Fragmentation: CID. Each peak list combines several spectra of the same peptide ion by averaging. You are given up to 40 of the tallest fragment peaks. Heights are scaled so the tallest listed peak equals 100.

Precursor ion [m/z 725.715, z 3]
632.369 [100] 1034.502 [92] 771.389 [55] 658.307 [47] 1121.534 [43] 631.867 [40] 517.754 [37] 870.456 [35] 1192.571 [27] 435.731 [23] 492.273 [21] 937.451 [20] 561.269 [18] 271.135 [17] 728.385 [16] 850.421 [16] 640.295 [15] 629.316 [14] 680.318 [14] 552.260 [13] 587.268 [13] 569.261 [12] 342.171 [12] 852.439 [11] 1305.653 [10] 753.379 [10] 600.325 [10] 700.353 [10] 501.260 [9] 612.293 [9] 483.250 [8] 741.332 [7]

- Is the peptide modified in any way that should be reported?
  No, nothing to report.

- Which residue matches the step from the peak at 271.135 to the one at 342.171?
  Gap 71.036: alanine (A), residue mass 71.037.

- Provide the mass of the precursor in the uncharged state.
  Neutral mass = 3 × (m/z − 1.00728) = 2174.123 Da.

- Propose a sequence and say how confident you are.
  {"AAQASSAAIVLASPSGIQEEFK": "99%"}

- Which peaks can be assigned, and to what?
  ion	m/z
b3	271.135
b4	342.171
int. PSGIQ	483.250
y9++	517.754
y4	552.260
y10++	561.269
b7-H2O	569.261
b7	587.268
int. PSGIQE	612.293
b8-H2O	640.295
b8	658.307
y5	680.318
b9-H2O	753.379
b9	771.389
y7	850.421
b10-H2O	852.439
b10	870.456
y8	937.451
y9	1034.502
y10	1121.534
y11	1192.571
y12	1305.653

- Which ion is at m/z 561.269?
  The annotation at m/z 561.269 is y10++, which stands for the last 10 residues (SPSGIQEEFK), charge 2+.

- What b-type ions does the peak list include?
  b3, b4, b7, b8, b9 and b10.

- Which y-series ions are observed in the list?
  y4, y5, y7, y8, y9, y10, y11 and y12.